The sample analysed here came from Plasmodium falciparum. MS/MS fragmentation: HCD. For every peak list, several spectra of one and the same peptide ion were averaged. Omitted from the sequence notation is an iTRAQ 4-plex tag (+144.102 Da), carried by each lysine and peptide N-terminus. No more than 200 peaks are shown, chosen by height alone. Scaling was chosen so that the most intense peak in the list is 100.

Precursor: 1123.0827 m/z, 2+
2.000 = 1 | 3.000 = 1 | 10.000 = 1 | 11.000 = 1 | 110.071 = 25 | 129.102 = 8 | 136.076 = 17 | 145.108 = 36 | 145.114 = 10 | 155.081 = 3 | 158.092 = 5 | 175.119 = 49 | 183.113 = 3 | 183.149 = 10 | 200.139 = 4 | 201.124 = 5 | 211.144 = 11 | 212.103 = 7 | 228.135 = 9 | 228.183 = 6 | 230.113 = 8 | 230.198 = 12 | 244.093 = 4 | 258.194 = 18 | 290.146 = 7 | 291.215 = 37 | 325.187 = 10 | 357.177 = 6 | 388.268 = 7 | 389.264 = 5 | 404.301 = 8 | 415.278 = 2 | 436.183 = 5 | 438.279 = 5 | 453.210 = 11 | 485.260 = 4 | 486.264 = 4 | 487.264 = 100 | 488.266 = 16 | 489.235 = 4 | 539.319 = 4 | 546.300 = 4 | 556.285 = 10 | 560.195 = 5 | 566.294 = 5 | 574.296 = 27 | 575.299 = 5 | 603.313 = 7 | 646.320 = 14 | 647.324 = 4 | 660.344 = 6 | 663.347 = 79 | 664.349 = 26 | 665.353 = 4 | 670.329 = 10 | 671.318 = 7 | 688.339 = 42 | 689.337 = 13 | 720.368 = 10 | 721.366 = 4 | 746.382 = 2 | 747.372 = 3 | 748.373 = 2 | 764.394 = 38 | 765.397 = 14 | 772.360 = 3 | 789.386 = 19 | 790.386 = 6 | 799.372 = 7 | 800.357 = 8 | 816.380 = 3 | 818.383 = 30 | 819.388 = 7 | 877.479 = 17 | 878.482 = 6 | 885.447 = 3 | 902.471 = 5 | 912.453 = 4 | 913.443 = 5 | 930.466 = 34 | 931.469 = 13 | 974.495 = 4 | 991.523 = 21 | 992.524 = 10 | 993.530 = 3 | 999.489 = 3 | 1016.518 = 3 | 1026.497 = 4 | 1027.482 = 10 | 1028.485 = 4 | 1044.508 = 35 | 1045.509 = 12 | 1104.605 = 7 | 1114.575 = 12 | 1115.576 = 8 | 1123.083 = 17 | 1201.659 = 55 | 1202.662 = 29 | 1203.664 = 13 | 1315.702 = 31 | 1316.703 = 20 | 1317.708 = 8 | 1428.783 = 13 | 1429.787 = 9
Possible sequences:
#1 INDSNEINPLNITPLYDR (prob. 99%)
Mods: only the fixed ones
Explained intensity: 81%
Bonds covered: 16 of 17
Order not fixed by the main ion series: N2-D3
Peak identities:
  136.076 immonium Y
  145.108 intact tag
  158.092 y1-NH3
  175.119 y1
  183.149 int PL-CO
  200.139 int IN-CO
  211.144 int PL
  212.103 int NP
  228.135 int IN
  230.198 a1
  244.093 int NE
  258.194 b1
  290.146 y2
  325.187 int INP
  357.177 int NEI
  436.183 y3-NH3
  453.210 y3
  487.264 b3
  488.266 b3+i
  489.235 int PLYD
  539.319 int PLNIT
  546.300 a4
  556.285 b4-H2O
  566.294 y4
  574.296 b4
  575.299 b4+i
  646.320 y5-NH3
  647.324 y5-NH3+i
  660.344 a5
  663.347 y5
  664.349 y5+i
  665.353 y5+2i
  670.329 b5-H2O
  671.318 b5-NH3
  688.339 b5
  689.337 b5+i
  746.382 y6-H2O
  747.372 y6-NH3
  748.373 y6-NH3+i
  764.394 y6
  765.397 y6+i
  799.372 b6-H2O
  800.357 b6-NH3
  877.479 y7
  878.482 y7+i
  902.471 a7
  912.453 b7-H2O
  913.443 b7-NH3
  930.466 b7
  931.469 b7+i
  974.495 y8-NH3
  991.523 y8
  992.524 y8+i
  993.530 y8+2i
  1016.518 a8
  1026.497 b8-H2O
  1027.482 b8-NH3
  1028.485 b8-NH3+i
  1044.508 b8
  1045.509 b8+i
  1104.605 y9
  1114.575 precursor-NH3^2
  1123.083 precursor^2
  1201.659 y10
  1202.662 y10+i
  1203.664 y10+2i
  1315.702 y11
  1316.703 y11+i
  1317.708 y11+2i
  1428.783 y12
  1429.787 y12+i